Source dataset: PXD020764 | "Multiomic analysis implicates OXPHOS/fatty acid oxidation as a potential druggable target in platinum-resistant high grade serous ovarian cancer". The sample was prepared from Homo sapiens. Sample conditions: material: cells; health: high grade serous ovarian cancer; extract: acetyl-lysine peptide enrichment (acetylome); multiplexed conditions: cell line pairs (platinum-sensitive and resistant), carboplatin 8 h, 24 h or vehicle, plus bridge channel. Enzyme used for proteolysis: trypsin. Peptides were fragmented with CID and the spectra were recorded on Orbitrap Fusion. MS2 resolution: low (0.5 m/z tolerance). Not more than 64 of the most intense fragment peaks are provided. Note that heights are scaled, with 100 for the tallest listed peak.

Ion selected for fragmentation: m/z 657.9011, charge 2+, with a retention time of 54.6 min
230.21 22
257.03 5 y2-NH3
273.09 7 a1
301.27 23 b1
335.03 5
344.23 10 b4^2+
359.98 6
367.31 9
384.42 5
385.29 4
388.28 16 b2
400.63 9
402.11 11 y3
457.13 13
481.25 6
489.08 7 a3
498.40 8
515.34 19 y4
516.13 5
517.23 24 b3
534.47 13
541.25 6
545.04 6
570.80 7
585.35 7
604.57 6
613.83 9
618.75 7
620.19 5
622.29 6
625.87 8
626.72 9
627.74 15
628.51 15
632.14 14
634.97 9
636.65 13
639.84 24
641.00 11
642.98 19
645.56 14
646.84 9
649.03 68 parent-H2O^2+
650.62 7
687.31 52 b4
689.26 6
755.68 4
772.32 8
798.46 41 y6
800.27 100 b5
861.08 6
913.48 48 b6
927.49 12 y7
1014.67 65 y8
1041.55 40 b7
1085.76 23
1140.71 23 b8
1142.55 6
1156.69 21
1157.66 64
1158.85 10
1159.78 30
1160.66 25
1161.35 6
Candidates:
1) (+229.16)-ASEK(+42.01)ILQVR [0.99]
From protein: Treacle protein (TCOF1, Q13428)